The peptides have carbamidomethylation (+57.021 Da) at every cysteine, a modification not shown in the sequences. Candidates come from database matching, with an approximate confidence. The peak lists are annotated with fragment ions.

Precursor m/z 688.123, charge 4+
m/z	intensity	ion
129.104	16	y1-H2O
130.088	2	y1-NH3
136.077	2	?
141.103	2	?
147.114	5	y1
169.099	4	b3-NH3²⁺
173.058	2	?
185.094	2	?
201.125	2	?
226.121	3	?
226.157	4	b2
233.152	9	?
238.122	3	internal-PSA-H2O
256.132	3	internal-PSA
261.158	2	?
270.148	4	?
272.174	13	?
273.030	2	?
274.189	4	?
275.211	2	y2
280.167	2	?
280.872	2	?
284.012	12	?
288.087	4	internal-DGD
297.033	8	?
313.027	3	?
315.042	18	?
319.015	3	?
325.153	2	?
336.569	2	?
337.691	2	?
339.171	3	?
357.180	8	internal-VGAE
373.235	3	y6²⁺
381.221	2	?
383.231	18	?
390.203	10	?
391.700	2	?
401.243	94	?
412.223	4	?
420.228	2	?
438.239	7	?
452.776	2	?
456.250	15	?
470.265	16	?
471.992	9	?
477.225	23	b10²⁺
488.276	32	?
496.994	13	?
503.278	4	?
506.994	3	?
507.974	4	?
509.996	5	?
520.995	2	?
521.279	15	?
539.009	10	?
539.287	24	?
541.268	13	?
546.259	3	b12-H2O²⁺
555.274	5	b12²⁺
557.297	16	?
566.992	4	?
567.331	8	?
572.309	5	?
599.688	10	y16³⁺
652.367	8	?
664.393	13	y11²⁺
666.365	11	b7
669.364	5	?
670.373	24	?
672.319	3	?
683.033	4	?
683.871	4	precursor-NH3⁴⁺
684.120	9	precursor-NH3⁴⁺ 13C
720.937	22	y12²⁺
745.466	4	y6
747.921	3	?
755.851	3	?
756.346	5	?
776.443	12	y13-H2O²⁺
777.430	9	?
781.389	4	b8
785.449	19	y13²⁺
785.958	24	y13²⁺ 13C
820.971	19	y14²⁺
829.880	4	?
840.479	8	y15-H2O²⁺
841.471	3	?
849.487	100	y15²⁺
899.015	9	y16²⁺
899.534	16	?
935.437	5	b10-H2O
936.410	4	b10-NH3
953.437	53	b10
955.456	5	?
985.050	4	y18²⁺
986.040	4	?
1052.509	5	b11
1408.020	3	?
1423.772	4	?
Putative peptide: KPQGPSADGDVGAELTRPLDKNEVKK, 90%
Mods: none | Share of listed intensity explained: 44% | Cleavages seen: 12 of 25 | Protein: ATP-dependent RNA helicase SUPV3L1, mitochondrial (SUPV3L1, Q8IYB8) | Location: 70-95 | Observed mass: 2748.463 Da

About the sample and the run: Sample source (organism): Homo sapiens. Peptides were fragmented with HCD.